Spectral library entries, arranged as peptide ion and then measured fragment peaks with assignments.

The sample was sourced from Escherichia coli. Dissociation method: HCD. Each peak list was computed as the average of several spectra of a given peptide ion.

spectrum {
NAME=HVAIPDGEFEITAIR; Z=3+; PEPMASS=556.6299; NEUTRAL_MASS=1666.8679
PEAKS
116.071; 16.8
120.081; 100.0 immonium F
129.102; 30.2
136.076; 24.9
147.113; 12.3
159.092; 16.2
171.113; 16.2
175.120; 27.6 y1
183.150; 17.5
185.165; 11.8
197.129; 24.2
200.140; 39.6
201.123; 17.5
211.144; 16.5
215.139; 33.5
229.155; 43.5
237.135; 14.0 b2
244.130; 27.0
245.110; 13.2
247.111; 45.4
257.129; 41.9
270.181; 16.8
308.167; 13.2
421.256; 34.6 b4
460.289; 35.2 y4
573.373; 39.5 y5
638.351; 12.4
643.810; 29.5
700.352; 22.6
702.417; 28.5 y6
739.386; 19.6
802.419; 13.3
819.400; 22.1 b8
849.487; 17.2 y7
854.412; 20.6
884.459; 15.5
901.495; 20.2
953.481; 13.9
972.561; 13.0
1000.561; 15.6
}
Reliability: almost certain

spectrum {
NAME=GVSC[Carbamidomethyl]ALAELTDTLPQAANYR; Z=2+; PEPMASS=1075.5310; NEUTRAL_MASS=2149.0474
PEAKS
301.779; 100.0
319.107; 9.8 int(SC[Carbamidomethyl]A)
432.194; 6.3 int(SC[Carbamidomethyl]AL)
475.195; 6.1 b5
498.063; 16.4
523.262; 6.9 y4
819.410; 84.6 y7
932.493; 7.2 y8
1033.535; 13.9 y9
1148.559; 11.6 y10
1249.620; 47.3 y11
1362.696; 29.3 y12
1491.735; 23.6 y13
1562.773; 22.3 y14
}
Reliability: almost certain